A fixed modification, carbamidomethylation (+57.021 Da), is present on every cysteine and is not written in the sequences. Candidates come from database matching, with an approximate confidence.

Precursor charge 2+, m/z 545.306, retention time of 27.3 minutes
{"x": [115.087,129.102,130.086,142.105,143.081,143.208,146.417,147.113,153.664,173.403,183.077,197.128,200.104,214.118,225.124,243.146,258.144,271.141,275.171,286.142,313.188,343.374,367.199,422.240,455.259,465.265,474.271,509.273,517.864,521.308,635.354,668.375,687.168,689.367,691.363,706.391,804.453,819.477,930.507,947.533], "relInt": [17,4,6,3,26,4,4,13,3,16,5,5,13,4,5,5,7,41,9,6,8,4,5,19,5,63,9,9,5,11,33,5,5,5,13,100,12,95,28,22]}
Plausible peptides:
* AAQLANVFQK (0.99)
Modifications: none
Molecular formula: C49H80N14O14
Theoretical neutral mass: 1088.5978 Da
Explained intensity: 75%
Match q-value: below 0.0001
Source protein: Membrane transport protein mmpL8 (mmpL8, A0A0D8FY34)
Organism: Ferrimicrobium acidiphilum
Neutral mass: 1088.597 Da
Identified fragments:
mz,ion
147.11,y1
275.17,y2
422.24,y3
521.31,y4
635.35,y5
706.39,y6
819.48,y7
947.53,y8
474.27,y8²⁺
143.08,b2
271.14,b3
455.26,b5
668.38,b7
129.10,y1-H2O
130.09,y1-NH3
258.14,y2-NH3
689.37,y6-NH3
930.51,y8-NH3
367.20,b4-NH3
115.09,a2
243.15,a3
200.10,internal-AQ
214.12,internal-NV
313.19,internal-AQL

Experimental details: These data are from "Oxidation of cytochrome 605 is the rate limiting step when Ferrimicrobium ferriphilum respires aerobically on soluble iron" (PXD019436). The specimen is from Ferrimicrobium acidiphilum DSM 19497. Sample details: strain: DSM 19497; material: cells. For digestion, trypsin was used. The peptide ions were fragmented by HCD; the mass spectrometer was Orbitrap Fusion.